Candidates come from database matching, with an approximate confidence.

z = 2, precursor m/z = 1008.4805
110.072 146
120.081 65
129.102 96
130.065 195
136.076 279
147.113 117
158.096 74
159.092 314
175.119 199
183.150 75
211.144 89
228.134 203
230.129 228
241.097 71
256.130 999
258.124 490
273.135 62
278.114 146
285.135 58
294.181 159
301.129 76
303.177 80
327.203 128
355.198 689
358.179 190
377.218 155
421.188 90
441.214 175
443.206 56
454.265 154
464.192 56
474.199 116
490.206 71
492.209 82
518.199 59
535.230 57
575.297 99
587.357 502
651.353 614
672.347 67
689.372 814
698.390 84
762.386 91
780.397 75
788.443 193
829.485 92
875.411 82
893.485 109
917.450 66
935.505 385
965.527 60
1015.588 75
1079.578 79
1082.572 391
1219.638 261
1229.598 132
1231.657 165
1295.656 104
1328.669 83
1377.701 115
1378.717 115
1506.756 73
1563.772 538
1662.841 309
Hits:
1. WAYNWSESVLEPIM(ox)FK: 99%
Modifications: oxidation on M14
Intensity explained: 37%
Backbone bonds with an ion: 11 of 15
Neutral mass: 2014.946 Da
Stretches of unproven order: W1-A2, S6-E7, S8-V9, P12-I13
Fragment assignments:
  147.113 y1
  294.181 y2
  441.214 y3
  651.353 y5
  780.397 y6
  893.485 y7
  1079.578 y9
  1295.656 y11
  258.124 b2
  421.188 b3
  535.230 b4
  129.102 y1-H2O
  377.218 y3-CH4SO
  587.357 y5-CH4SO
  762.386 y6-H2O
  829.485 y7-CH4SO
  1015.588 y9-CH4SO
  1231.657 y11-CH4SO
  518.199 b4-NH3
  230.129 a2
  358.179 int(PIM(ox))
  464.192 int(YNW)
  120.081 immonium F
  136.076 immonium Y
  159.092 immonium W

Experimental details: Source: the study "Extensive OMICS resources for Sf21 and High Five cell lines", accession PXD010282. The study's record names Spodoptera frugiperda and Trichoplusia ni. Experimental condition: strain: Sf21; material: cells; extract: tryptic peptides, high pH reversed-phase prefractionated; method: MaxQuant Andromeda peak list, HCD FTMS. Protease for the digest: trypsin. The software merged each recognised isotope cluster into one peak at charge 1.